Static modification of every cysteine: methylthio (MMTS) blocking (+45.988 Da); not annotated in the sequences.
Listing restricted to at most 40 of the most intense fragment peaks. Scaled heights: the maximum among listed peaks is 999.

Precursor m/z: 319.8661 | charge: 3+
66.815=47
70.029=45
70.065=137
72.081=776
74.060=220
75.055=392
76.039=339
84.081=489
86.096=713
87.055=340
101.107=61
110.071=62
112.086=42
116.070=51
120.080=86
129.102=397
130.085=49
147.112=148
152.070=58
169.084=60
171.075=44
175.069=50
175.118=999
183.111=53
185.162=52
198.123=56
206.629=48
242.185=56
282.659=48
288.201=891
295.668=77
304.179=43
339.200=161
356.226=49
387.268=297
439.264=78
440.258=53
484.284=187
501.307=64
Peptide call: KLNTNVIR
Confidence: near certain, 99%
Modifications: none
Chemical formula: C41H76N14O12
Mass error: -0.3 ppm
Share of listed intensity explained: 69%
Bonds covered: 6 of 7
Protein match: 1,3-beta-glucanosyltransferase GAS1 (GAS1, P22146)
Residues: 83-90
Peak identities:
72.081: imm(V)
74.060: imm(T)
84.081: imm(K-NH3)
86.096: imm(L/I)
87.055: imm(N)
101.107: a1
112.086: imm(R-NH3)
175.118: y1
242.185: b2
288.201: y2
339.200: b3-NH3
356.226: b3
387.268: y3
439.264: b4-H2O
484.284: y4-NH3
501.307: y4

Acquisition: Sample source (organism): Saccharomyces cerevisiae. The proteins underwent trypsin digestion. MS/MS acquired on Q Exactive.